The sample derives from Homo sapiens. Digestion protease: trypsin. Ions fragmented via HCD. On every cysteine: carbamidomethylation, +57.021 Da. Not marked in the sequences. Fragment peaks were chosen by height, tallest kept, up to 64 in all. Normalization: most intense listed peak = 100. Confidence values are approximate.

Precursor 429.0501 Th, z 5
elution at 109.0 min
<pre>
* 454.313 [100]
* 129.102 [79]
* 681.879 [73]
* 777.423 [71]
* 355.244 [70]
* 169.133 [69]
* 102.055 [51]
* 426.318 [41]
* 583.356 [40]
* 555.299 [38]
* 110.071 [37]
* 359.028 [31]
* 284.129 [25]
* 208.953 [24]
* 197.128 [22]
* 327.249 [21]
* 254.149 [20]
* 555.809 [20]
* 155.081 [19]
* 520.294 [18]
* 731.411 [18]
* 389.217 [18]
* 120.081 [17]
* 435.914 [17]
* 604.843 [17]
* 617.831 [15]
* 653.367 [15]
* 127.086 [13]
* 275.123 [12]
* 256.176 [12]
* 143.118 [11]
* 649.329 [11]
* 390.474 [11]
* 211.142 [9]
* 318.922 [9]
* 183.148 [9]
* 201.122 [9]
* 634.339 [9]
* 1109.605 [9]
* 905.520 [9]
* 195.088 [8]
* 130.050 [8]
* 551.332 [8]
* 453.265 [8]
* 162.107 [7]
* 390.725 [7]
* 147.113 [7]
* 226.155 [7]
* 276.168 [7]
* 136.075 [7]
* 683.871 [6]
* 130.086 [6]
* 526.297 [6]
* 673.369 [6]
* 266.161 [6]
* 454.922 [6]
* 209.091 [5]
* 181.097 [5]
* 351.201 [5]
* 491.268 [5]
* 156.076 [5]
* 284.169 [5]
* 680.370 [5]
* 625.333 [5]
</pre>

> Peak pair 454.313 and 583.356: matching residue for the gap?
The separation is 129.043, consistent with glutamate (E) at residue mass 129.043.

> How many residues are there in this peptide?
The peptide has 19 residues.

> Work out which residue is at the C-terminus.
Lysine (K).

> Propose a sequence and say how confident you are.
RVVVEPVGPVGFKPETFRK (prob. 0.99)

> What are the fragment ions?
102.055 immonium E, 120.081 b2-NH3^2, 127.086 internal GP-CO, 129.102 y1-H2O, 130.086 y1-NH3, 147.113 y1, 155.081 internal GP, 169.133 internal PV-CO, 197.128 internal PV, 226.155 internal KP, 254.149 internal PVG, 256.176 b2, 276.168 y4^2, 327.249 a3, 351.201 internal PVGP, 355.244 b3, 389.217 y6^2, 426.318 a4, 435.914 y11^3, 453.265 y7^2, 454.313 b4, 454.922 y12^3, 520.294 y14^3, 551.332 y4, 583.356 b5, 604.843 y10^2, 653.367 y11^2, 673.369 y12-NH3^2, 680.370 y5, 681.879 y12^2, 731.411 y13^2, 777.423 y6, 905.520 y7, 1109.605 y9

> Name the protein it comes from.
Large ribosomal subunit protein mL37 (MRPL37, Q9BZE1), residues 395 to 413.

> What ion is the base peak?
The peak at m/z 454.313 belongs to b4, i.e. the first 4 residues (RVVV), charge 1+.